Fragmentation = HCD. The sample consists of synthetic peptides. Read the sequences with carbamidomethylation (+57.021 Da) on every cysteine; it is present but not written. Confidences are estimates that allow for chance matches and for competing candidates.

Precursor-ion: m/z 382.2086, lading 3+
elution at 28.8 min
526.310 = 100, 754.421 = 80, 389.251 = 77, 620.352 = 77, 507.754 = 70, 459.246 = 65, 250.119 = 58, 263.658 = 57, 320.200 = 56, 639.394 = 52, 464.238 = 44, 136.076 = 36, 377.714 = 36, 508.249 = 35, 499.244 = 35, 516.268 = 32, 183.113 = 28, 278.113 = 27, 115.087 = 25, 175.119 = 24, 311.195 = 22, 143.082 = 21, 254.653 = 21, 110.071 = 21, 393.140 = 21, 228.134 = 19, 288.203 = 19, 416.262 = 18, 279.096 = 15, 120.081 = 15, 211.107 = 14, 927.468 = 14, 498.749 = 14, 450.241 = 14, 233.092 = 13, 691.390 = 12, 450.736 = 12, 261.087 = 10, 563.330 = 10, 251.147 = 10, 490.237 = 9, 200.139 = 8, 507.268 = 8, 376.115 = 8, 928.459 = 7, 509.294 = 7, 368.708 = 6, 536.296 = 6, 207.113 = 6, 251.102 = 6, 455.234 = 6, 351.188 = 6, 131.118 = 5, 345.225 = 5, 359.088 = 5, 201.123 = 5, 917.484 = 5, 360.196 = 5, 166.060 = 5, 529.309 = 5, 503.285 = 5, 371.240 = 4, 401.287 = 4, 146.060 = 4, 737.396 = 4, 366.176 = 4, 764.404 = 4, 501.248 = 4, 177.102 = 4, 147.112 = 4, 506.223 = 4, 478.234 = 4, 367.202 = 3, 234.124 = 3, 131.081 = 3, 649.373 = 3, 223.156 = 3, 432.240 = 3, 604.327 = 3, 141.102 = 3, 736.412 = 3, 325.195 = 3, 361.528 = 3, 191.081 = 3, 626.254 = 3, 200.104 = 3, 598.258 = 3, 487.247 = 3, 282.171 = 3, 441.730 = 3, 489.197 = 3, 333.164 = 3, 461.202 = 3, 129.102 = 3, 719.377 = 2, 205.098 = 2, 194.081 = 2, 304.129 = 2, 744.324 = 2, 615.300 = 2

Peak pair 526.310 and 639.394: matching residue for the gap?
The residue mass of leucine or isoleucine (L/I) is 113.084, which matches the gap of 113.084.

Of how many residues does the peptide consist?
9 residues long.

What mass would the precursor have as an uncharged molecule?
Result 1143.604 Da; calc: (m/z − 1.00728) × 3.

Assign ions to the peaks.
175.119 -> y1 +R; 288.203 -> y2 +L; 389.251 -> y3 +T; 526.310 -> y4 +H; 263.658 -> y4++; 639.394 -> y5 +I; 320.200 -> y5++; 754.421 -> y6 +D; 377.714 -> y6++; 917.484 -> y7 +Y; 459.246 -> y7++; 516.268 -> y8++ +N; 228.134 -> b2 +LN; 506.223 -> b4 +YD; 371.240 -> y3-H2O; 254.653 -> y4-H2O++; 311.195 -> y5-H2O++; 736.412 -> y6-H2O; 737.396 -> y6-NH3; 368.708 -> y6-H2O++; 450.241 -> y7-H2O++; 450.736 -> y7-NH3++; 507.754 -> y8-NH3++; 211.107 -> b2-NH3; 489.197 -> b4-NH3; 200.139 -> a2; 250.119 -> internal NY-CO; 251.102 -> internal YD-CO; 278.113 -> internal NY; 279.096 -> internal YD; 366.176 -> internal DIH; 393.140 -> internal NYD; 110.071 -> imm. H; 136.076 -> imm. Y

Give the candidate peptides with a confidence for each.
1. LNYDIHTLR | confident

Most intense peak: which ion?
The peak at m/z 526.310 is assigned to y4, which represents the last 4 residues (HTLR), charge 1+.

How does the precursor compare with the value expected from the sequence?
m/z calculated: 382.2085. Resulting error: +0.3 ppm.